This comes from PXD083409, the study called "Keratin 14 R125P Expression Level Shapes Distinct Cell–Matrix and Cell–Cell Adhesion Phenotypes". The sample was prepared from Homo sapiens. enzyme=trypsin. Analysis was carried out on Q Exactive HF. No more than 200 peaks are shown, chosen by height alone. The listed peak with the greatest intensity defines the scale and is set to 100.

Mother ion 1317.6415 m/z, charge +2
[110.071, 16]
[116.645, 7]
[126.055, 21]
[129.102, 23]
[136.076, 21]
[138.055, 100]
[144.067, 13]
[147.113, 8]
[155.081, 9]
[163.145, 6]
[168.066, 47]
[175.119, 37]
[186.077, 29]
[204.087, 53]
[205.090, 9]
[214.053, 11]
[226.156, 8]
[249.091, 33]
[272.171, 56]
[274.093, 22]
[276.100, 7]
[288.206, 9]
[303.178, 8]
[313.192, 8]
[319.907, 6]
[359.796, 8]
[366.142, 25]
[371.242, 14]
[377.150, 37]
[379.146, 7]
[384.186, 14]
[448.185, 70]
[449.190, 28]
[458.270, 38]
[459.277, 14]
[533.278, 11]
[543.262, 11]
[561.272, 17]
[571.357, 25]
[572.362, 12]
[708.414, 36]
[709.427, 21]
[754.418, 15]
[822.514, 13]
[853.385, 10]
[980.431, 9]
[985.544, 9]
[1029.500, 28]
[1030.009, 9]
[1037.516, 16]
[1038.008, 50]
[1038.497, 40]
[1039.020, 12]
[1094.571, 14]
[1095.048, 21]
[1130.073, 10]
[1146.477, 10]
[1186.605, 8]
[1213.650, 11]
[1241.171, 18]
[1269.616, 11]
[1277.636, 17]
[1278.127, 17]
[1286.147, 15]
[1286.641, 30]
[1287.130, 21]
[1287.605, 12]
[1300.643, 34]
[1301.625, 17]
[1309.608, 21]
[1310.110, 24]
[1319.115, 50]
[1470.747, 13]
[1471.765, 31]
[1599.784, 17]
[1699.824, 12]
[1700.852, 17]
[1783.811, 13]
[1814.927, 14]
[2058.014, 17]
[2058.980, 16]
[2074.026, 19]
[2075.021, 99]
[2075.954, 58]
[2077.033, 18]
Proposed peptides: {"TM(ox)QALPYNTQGNSNNYLHLSVPR": 0.99}
Calculated mass: 2633.2656 Da; Mass error: +1.1 ppm; Share of listed intensity explained: 29%; From protein: Complement C3 (C3, Q2UVX4); Position in protein: 438-460; Organism: Bos taurus; Observed mass: 2633.268 Da; Residues the ladder does not order: T1-M2, P6-N8, T9-Q10, G11-L17
Peak labels: 175.119 y1, 272.171 y2, 371.242 y3, 458.270 y4, 571.357 y5, 708.414 y6, 1470.747 y13, 1699.824 y15, 2074.026 y18, 1037.516 y18^2, 249.091 b2, 377.150 b3, 448.185 b4, 561.272 b5, 384.186 b4-CH4SO, 543.262 b5-H2O, 533.278 a5, 110.071 imm. H, 136.076 imm. Y, 449.190 b4 iso1, 459.277 y4 iso1, 572.362 y5 iso1